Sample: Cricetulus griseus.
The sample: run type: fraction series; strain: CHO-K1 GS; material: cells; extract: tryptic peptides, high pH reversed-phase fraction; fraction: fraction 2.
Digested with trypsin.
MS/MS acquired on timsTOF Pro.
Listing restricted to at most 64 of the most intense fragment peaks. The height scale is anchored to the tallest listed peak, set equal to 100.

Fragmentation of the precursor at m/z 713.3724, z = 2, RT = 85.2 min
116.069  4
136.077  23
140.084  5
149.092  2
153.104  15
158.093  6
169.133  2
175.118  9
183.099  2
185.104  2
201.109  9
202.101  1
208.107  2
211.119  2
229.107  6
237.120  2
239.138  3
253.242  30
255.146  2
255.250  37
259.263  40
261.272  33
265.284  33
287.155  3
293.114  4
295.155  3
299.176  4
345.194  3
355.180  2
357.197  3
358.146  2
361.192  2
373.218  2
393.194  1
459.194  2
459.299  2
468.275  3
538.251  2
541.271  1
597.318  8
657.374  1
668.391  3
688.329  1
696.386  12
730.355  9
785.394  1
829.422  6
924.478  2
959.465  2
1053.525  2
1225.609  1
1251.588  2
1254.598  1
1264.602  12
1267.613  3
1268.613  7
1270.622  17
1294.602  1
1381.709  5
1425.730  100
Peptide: [TMTpro]-YEVPMETPR
Chance of being right: 99%
Formula: C57[13C]7H101N13[15N]2O19S; Theoretical neutral mass: 1424.7294 Da; Precursor mass error: +0.6 ppm; Matched intensity: 37%; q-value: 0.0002; Neutral mass: 1424.730 Da; Order not shown by the fragments: P4-M5, T7-P8
Ion assignments: precursor (1425.730) | imm Y (136.077) | b3 (696.386) | y1 (175.118) | y6 (730.355) | b2 (597.318) | y7 (829.422) | y1-NH3 (158.093) | b1 (468.275) | a3 (668.391) | b5 (924.478) | y3 (373.218) | b6 (1053.525) | y2-NH3 (255.146)